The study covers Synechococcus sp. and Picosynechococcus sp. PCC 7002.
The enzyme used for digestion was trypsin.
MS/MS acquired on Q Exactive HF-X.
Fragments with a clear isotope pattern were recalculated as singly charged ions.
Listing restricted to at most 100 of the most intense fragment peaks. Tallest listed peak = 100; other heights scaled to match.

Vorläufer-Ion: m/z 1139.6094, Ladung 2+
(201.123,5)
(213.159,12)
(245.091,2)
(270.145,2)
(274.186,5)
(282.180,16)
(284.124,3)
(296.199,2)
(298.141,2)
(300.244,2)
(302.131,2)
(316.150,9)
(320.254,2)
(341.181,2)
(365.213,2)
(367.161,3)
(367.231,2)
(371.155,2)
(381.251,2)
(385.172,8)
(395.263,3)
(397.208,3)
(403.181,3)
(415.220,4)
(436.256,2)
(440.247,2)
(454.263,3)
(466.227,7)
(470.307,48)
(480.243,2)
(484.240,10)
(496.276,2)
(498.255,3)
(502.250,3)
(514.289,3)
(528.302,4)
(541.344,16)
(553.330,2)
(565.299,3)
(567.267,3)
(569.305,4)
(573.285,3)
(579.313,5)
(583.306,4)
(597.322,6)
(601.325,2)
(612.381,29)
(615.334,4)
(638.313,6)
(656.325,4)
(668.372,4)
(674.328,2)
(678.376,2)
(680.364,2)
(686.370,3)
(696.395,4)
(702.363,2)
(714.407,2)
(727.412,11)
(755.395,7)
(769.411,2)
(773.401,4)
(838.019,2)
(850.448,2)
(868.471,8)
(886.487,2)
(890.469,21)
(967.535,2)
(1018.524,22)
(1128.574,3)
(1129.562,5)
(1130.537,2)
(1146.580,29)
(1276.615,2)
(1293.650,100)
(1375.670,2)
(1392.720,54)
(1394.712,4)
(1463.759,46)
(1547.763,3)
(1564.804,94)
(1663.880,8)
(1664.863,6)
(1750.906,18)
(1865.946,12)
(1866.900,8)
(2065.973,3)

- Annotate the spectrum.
  201.123 SI internal
213.159 b2
274.186 y2
282.180 b3-18
284.124 DSV-18 internal
296.199 PVV internal
298.141 SID-18 internal
302.131 DSV internal
316.150 SID internal
367.231 APVV internal
395.263 b4-18
403.181 SIDS internal
415.220 VSID internal
470.307 y4
528.302 b5
541.344 y5
597.322 b6-18
612.381 y6
615.334 b6
696.395 b7-18
714.407 b7
727.412 y7
868.471 b9-18
886.487 b9
890.469 y8
967.535 b10-18
1018.524 y9
1128.574 y10-18
1129.562 y10-17
1146.580 y10
1276.615 y11-17
1293.650 y11
1392.720 y12
1463.759 y13
1547.763 y14-17
1564.804 y14
1663.880 y15
1750.906 y16
1865.946 y17

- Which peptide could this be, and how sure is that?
  LVSIDSVTAVFQQYDAAPVVR (99%)

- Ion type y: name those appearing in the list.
  y2, y4, y5, y6, y7, y8, y9, y10, y11, y12, y13, y14, y15, y16 and y17.

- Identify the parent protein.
  Circadian clock oscillator protein KaiC (kaiC, Q6L8L5, Picosynechococcus sp.), residues 138 to 158.